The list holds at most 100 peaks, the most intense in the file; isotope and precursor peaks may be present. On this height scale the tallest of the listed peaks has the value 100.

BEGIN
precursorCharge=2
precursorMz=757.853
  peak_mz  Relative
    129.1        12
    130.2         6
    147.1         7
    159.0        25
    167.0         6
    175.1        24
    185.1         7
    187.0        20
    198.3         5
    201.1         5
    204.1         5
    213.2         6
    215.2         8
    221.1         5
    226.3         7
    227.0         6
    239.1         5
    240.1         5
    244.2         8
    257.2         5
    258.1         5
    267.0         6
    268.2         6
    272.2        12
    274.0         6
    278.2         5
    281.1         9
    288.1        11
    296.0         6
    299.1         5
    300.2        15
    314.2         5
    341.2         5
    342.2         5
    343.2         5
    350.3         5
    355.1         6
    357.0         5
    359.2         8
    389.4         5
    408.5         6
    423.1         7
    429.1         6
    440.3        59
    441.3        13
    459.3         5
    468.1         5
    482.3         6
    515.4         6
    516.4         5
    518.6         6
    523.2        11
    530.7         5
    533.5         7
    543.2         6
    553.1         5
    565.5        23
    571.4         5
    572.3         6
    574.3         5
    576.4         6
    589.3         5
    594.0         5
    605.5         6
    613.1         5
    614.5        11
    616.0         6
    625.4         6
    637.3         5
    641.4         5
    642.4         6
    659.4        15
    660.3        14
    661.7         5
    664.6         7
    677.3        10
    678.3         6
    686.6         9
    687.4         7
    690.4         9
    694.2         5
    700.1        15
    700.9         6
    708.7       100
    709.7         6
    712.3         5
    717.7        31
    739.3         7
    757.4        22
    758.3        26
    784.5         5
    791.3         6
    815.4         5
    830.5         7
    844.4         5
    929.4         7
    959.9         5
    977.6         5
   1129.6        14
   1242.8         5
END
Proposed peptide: SVTPDSLGHT(ph)PPAR
Probability correct: 99%
PTMs: phosphorylation on T10 | Formula: C61H100N19O24P | Intensity explained: 37% | From protein: Insulin receptor substrate 1 (Irs1, P35569) | Protein positions: 439-452 | Species: Mus musculus | Order not shown by the fragments: S1-V2, P4-L7, G8-T10, P11-A13
What each peak is:
mz,ion
708.7,parent-H3PO4++
440.3,y4
159.0,a2
175.1,y1
565.5,y11-H3PO4++ or y10++
187.0,b2
1129.6,y11-H3PO4
441.3,y4 M+1
288.1,b3
614.5,y11++
523.2,y5-H3PO4
359.2,y7-H3PO4++
739.3,b8-H2O
830.5,y8-H3PO4
815.4,y7
977.6,b10-H3PO4

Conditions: In terms of species, the sample is from Mus musculus. Measured on Orbitrap Fusion Lumos. Fragment masses are of low resolution, good to about 0.5 m/z.